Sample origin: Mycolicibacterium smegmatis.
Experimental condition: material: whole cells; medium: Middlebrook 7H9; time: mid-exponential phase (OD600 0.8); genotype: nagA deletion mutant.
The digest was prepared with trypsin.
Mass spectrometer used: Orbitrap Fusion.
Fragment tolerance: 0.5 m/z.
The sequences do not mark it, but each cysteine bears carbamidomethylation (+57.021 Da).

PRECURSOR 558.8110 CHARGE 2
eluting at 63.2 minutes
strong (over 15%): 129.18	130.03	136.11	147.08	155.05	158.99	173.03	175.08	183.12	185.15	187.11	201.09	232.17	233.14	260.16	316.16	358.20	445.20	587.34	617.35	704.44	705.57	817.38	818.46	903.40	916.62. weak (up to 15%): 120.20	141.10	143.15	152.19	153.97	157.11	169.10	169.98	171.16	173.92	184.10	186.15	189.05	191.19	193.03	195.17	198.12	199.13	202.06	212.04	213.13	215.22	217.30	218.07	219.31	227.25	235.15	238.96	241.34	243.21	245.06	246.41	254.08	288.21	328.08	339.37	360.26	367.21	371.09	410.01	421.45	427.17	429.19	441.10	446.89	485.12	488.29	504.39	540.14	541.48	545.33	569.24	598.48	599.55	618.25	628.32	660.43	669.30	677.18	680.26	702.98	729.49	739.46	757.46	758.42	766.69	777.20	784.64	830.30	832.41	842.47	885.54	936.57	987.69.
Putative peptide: EAVISLDEIK
Confidence: near certain, 99%
Mods: none
Elemental formula: C49H85N11O18
Matched intensity: 30%
Cleavages seen: 8 of 9
From protein: Indole-3-glycerol phosphate synthase (trpC, A0QX95)
Observed mass: 1115.607 Da
Residues the ladder does not order: D7-E8
Fragment ions:
704.44 → y6
201.09 → b2
817.38 → y7
173.03 → a2
617.35 → y5
183.12 → b2-H2O
260.16 → y2
818.46 → y7 iso1
147.08 → y1
705.57 → y6 iso1
916.62 → y8
504.39 → y4
987.69 → y9
618.25 → y5 iso1
243.21 → y2-NH3